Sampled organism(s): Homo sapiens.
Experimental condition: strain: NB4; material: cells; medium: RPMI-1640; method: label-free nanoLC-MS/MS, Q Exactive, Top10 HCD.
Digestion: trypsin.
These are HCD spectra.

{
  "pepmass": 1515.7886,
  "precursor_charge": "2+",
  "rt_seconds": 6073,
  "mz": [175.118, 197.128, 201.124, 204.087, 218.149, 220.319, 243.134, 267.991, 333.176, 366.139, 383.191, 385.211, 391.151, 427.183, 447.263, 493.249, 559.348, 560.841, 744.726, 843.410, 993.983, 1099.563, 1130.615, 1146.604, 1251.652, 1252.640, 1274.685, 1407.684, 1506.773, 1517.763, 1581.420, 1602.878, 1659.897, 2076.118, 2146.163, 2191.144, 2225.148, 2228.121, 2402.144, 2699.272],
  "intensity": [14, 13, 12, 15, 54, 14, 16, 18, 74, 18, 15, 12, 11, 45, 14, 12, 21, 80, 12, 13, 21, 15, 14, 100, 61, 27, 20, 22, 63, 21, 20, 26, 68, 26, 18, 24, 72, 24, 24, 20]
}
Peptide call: ELASQPDVDGFLVGGASLKPEFVDIIN[Deamidated]AK, strong
Theoretical neutral mass: 3029.5597 Da
Precursor error: +1.0 ppm
Protein's organism: Homo sapiens
Ions assigned: 201.124 y2-NH3, 218.149 y2, 243.134 b2, 333.176 y3, 383.191 b4-H2O, 427.183 PDVD internal, 559.348 y5, 1146.604 y10, 1251.652 y24++, 1274.685 y11, 1506.773 p-H2O++, 1602.878 y15, 1659.897 y16, 2076.118 y20, 2191.144 y21